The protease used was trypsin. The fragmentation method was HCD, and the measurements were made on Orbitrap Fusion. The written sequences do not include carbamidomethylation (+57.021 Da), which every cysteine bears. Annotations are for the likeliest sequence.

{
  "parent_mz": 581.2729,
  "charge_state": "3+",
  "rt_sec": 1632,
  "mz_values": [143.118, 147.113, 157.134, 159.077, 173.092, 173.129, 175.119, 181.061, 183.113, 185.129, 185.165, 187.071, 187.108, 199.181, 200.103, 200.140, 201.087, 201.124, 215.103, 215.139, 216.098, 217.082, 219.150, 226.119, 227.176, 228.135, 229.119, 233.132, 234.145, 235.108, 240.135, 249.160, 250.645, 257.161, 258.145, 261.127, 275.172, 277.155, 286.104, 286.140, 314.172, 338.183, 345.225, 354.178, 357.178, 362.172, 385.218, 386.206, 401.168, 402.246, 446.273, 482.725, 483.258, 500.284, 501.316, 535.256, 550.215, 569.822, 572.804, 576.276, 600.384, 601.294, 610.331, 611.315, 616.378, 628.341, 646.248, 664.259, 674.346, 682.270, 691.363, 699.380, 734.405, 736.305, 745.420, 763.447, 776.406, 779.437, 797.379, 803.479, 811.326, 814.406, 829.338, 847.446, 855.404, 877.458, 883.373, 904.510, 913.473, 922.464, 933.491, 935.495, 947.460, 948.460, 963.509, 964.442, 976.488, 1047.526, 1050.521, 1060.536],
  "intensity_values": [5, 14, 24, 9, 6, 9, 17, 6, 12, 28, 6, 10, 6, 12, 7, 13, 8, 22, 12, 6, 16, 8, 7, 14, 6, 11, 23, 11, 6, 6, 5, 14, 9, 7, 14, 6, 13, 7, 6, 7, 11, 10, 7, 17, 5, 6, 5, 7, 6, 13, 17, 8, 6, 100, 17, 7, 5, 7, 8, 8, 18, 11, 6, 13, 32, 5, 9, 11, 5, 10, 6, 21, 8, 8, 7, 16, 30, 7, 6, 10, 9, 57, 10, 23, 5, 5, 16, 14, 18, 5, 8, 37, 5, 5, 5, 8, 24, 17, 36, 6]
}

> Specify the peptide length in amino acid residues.
Length: 15 residues.

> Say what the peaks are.
147.113 -> y(1) | 275.172 -> y(2) | 500.284 -> y(4) | 250.645 -> y(4)^2 | 628.341 -> y(5) | 699.380 -> y(6) | 814.406 -> y(7) | 913.473 -> y(8) | 1060.536 -> y(9) | 216.098 -> b(2) | 682.270 -> b(6) | 829.338 -> b(7) | 257.161 -> y(2)-H2O | 258.145 -> y(2)-NH3 | 385.218 -> y(3)-H2O | 386.206 -> y(3)-NH3 | 483.258 -> y(4)-NH3 | 611.315 -> y(5)-NH3 | 797.379 -> y(7)-NH3 | 286.104 -> b(3)-NH3 | 664.259 -> b(6)-H2O | 811.326 -> b(7)-H2O | 286.140 -> int VDA | 354.178 -> int QPQ | 362.172 -> int FVD

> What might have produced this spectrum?
SQSESYFVDAQPQQK
Probability: 0.99

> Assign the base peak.
m/z 500.284 corresponds to y(4), i.e. the last 4 residues (PQQK), charge 1+.

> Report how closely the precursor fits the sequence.
The m/z calculates to 581.2724, so the error is +0.8 ppm.

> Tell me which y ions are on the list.
y1, y2, y4, y5, y6, y7, y8 and y9.

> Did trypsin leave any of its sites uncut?
It has none.